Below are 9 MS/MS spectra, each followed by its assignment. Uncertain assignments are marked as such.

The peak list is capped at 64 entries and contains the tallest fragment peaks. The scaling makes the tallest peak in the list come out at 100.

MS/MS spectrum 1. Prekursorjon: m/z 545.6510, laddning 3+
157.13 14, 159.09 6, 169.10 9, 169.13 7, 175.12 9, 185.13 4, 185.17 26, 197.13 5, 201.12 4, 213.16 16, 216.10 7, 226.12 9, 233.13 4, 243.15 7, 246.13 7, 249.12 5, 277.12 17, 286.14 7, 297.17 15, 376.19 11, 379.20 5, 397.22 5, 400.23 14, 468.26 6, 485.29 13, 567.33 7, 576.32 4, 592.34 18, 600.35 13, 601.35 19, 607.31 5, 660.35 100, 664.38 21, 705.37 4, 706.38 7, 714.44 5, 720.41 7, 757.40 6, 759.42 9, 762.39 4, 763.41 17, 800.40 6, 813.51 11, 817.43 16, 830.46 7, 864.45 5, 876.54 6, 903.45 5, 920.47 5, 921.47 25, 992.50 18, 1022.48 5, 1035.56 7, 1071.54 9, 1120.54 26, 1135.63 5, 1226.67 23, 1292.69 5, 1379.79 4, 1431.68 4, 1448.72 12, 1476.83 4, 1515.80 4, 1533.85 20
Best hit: VLPVPQK(+43.01)AVPYPQR
Confidence in the match: tentative, 60%
Could also be: (+43.01)-VLPVPQKAVPYPQR (speculative, 30%)
From protein: Beta-casein (CSN2, P02666)
Protein's organism: Bos taurus
Interpreted peaks for the leading candidate: y1 (175.12); a2 (185.17); b2 (213.16); internal PQK(+43.01) (397.22); y3 (400.23); internal PQK(+43.01)A (468.26); internal PQK(+43.01)AV (567.33); y5 (660.35); internal PVPQK(+43.01)A (664.38); y6 (759.42); y7 (830.46); b8 (876.54); y10 (1226.67)

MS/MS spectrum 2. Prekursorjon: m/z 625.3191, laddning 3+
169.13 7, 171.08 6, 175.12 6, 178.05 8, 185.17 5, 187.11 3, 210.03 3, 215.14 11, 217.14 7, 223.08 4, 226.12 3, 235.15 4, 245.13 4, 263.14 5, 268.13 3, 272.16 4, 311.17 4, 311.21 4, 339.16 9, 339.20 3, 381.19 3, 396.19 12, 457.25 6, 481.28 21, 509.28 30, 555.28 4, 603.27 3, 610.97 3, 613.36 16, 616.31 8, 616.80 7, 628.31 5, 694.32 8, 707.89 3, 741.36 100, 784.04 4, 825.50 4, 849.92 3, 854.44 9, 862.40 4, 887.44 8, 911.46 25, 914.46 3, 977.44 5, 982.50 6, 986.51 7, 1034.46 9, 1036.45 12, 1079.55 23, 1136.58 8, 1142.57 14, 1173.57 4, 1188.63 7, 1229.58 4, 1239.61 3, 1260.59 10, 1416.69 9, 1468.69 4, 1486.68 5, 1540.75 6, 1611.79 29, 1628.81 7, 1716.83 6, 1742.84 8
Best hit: LMAMQRPGPYDRPGAGR with an M+1 precursor
Confidence in the match: fair, 80%
Interpreted peaks: y1 (175.12); a2 (217.14); internal PGA (226.12); b2 (245.13); y5 (457.25); y6 (613.36); b16++ (849.92); b9 (982.50); y11 (1142.57); b11 (1260.59); b12 (1416.69); y14-NH3 (1540.75); y15-NH3 (1611.79); y15 (1628.81); y16-NH3 (1742.84)

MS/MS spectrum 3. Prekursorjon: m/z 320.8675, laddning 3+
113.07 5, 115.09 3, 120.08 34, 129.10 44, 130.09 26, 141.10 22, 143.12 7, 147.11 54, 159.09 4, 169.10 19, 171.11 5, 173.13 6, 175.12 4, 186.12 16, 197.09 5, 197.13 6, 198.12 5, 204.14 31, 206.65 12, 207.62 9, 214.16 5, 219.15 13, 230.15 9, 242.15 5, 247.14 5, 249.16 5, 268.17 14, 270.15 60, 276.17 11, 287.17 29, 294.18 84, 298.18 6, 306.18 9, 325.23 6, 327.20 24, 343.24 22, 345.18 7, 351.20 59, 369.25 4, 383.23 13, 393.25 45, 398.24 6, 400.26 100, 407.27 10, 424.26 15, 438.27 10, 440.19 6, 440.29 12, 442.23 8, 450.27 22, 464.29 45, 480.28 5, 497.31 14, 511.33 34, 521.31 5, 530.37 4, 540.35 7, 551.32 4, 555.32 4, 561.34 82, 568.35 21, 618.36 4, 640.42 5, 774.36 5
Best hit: (+57.02)-TKIPAVFK
Confidence in the match: tentative, 50%
Could also be: TK(+57.02)IPAVFK (speculative, 25%)
Interpreted peaks for the leading candidate: F immonium (120.08); y1-H2O (129.10); y1-NH3 (130.09); internal PA-CO (141.10); internal AV-CO (143.12); y1 (147.11); internal PA (169.10); internal AV (171.11); y3++ (197.13); internal VF-CO (219.15); internal VF (247.14); b4++ (249.16); internal PAV (268.17); b2-NH3 (270.15); y2-H2O (276.17); b2 (287.17); y2 (294.18); b3-NH3 (383.23); y3 (393.25); b3 (400.26); y4 (464.29); b4-NH3 (480.28); b4 (497.31); a5 (540.35); b5-NH3 (551.32); y5 (561.34); b5 (568.35)

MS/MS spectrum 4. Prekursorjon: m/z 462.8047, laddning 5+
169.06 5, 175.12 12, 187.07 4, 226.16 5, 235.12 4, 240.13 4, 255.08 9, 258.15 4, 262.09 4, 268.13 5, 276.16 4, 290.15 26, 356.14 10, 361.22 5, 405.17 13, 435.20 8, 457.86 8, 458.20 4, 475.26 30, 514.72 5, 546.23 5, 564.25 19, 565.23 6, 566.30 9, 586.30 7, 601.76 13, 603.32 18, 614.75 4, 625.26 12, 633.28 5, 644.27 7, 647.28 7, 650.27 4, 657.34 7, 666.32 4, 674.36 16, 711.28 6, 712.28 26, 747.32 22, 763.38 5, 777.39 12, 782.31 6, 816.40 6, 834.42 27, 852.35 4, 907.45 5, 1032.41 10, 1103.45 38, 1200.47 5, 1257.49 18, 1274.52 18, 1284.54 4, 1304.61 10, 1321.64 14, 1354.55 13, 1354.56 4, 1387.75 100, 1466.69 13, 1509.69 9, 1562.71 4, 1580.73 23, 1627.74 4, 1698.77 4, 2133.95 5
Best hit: APKPDGPGGGPGGSHM(+57.02)GGNYGDDR
Confidence in the match: speculative, 15%
Could also be: APKPDGPGGGPGGSH(+57.02)MGGNYGDDR (speculative, 10%); (+57.02)-APKPDGPGGGPGGSHMGGNYGDDR (speculative, 10%)
Interpreted peaks for the leading candidate: y1 (175.12); y2 (290.15); y3 (405.17); b6 (566.30); y5 (625.26); b9 (777.39); b10-H2O (816.40); b10 (834.42)

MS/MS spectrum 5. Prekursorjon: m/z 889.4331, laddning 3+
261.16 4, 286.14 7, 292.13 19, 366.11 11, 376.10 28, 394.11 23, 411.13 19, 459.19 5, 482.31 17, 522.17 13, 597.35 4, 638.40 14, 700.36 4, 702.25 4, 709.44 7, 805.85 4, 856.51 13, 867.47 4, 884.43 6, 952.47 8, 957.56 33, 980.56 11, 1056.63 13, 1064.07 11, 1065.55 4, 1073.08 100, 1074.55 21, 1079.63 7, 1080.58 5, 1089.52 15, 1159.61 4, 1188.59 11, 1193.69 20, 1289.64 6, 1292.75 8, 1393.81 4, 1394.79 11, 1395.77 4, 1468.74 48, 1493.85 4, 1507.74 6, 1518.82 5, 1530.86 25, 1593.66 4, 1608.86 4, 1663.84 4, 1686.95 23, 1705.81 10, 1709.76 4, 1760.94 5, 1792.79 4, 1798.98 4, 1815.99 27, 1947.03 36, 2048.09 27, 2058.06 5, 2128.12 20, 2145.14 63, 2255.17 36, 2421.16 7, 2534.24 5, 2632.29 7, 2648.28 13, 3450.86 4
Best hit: C(+39.99)SYQPTMEGVHTVHVTFAGVPIPR
Confidence in the match: fair, 70%
Interpreted peaks: internal EGV (286.14); internal YQ (292.13); a3 (366.11); b3-H2O (376.10); b3 (394.11); internal PTME (459.19); y4 (482.31); b4 (522.17); y11++ (597.35); y6 (638.40); b6-H2O (702.25); y7 (709.44); b14++ (805.85); y8 (856.51); y9 (957.56); y10 (1056.63); y20-H2O++ (1064.07); y20++ (1073.08); y11 (1193.69); y12 (1292.75); y13 (1393.81); y14 (1530.86); b14-NH3 (1593.66); y16 (1686.95); b15 (1709.76); b16-H2O (1792.79); y17-NH3 (1798.98); y17 (1815.99); y18 (1947.03); y19 (2048.09); y20-NH3 (2128.12); y20 (2145.14); y21-H2O (2255.17)

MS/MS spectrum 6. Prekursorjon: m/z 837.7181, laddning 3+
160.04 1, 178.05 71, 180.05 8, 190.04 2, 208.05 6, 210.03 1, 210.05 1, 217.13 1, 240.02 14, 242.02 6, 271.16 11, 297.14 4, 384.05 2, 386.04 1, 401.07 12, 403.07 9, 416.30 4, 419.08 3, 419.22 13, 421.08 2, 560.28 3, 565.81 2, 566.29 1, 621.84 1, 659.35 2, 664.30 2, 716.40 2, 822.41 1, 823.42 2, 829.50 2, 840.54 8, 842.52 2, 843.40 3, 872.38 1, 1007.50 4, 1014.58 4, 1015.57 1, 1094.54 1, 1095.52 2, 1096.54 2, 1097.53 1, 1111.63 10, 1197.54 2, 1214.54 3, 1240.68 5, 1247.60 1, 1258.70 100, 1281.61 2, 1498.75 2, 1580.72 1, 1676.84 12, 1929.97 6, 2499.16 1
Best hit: NNYRN(+0.98)AHSATTWSGQYVGGAEAR
Confidence in the match: speculative, 25%
Could also be: NN(+0.98)YRNAHSATTWSGQYVGGAEAR (speculative, 20%); N(+0.98)NYRNAHSATTWSGQYVGGAEAR (speculative, 15%)
Interpreted peaks for the leading candidate: y6 (560.28); y7 (659.35); y8 (822.41); y10 (1007.50); y11 (1094.54); b11-NH3 (1214.54)

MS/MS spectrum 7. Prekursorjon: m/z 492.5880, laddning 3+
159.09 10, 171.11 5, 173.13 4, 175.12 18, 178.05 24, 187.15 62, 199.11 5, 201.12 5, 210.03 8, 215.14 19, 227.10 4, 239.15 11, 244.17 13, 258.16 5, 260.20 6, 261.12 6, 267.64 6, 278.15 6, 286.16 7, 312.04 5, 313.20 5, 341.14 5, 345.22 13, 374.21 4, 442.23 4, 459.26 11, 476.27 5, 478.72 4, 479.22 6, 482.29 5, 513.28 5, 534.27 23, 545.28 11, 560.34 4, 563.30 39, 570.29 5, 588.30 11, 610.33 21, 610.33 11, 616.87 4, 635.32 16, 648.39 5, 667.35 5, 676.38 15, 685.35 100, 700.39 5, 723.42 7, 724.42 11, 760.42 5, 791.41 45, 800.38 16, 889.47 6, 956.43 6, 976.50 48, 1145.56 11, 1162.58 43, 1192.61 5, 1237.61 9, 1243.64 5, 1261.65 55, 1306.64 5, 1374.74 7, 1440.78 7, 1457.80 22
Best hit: (+57.02)-VRYSLDPENPTK
Confidence in the match: fair, 65%
Interpreted peaks: b2 (313.20); internal PEN (341.14); y3 (345.22); y4-NH3 (442.23); y4 (459.26); b3 (476.27); internal YSLD (479.22); b4-H2O (545.28); b4 (563.30); y5-H2O (570.29); y5 (588.30); a5 (648.39); y6-H2O (667.35); b5 (676.38); y6 (685.35); b6 (791.41); y7 (800.38); y10-H2O (1145.56)

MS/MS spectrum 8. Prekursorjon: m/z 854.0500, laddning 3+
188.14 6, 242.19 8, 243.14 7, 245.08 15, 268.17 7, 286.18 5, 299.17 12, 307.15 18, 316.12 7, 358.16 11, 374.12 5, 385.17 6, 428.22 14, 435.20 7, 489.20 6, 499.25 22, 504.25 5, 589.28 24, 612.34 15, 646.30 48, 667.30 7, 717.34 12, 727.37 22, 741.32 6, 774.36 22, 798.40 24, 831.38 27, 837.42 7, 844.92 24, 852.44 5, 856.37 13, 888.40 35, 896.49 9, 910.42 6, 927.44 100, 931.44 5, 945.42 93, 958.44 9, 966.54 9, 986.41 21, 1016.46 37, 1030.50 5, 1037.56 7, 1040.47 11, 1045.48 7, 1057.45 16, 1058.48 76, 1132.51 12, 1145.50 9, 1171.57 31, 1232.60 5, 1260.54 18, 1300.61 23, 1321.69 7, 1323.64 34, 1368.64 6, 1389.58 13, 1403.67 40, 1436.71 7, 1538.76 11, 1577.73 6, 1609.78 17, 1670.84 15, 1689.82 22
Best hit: (+57.02)-LQEALDAEMLEDEAGGGGAGPGGAC(+57.02)K
Confidence in the match: fair, 70%
Interpreted peaks: internal LE (243.14); internal ED (245.08); b2 (299.17); y2 (307.15); internal DAE (316.12); internal LED (358.16); internal EDE (374.12); b3 (428.22); y4 (435.20); internal MLED (489.20); b4 (499.25); y6 (589.28); b5 (612.34); y7 (646.30); y8 (717.34); b6 (727.37); y9 (774.36); b7 (798.40); y10 (831.38); y11 (888.40); b8-NH3 (910.42); b8 (927.44); y12 (945.42); y13 (1016.46); a9 (1030.50); b9-H2O (1040.47); b9 (1058.48); y14 (1145.50); b10 (1171.57); y15 (1260.54); b11 (1300.61); y16 (1389.58)

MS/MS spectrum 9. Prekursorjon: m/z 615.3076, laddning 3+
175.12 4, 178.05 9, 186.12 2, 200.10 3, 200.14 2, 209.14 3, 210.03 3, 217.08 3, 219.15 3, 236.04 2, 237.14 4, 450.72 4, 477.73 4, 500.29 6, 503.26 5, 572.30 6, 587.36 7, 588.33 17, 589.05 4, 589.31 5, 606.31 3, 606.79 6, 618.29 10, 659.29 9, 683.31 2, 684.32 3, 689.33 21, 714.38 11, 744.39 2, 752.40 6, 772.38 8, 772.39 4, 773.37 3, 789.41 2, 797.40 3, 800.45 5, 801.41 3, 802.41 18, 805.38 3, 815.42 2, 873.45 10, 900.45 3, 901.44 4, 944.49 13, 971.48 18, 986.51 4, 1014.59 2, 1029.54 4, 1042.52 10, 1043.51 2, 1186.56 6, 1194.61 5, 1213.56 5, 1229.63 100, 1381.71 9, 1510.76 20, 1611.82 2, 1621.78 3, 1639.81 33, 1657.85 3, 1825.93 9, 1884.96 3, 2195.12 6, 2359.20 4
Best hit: K(+57.02)QC(+57.02)ANLQAAIADAEQR
Confidence in the match: fair, 70%
Could also be: (+57.02)-KQC(+57.02)ANLQAAIADAEQR (speculative, 20%)
Interpreted peaks for the leading candidate: y1 (175.12); b7++ (450.72); b8-NH3++ (477.73); y4 (503.26); y5 (618.29); b5 (659.29); y6 (689.33); a6 (744.39); b6 (772.38); y7 (802.41); y8 (873.45); b7 (900.45); y9 (944.49); b8 (971.48); b9 (1042.52)

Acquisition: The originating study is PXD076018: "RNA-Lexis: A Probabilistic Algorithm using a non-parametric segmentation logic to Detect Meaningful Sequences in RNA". The sample comes from Homo sapiens. For digestion, trypsin was used. Run on Orbitrap Exploris 480. Peaks come from MaxQuant's processed lists, in which most multiply charged fragments are given as 1+.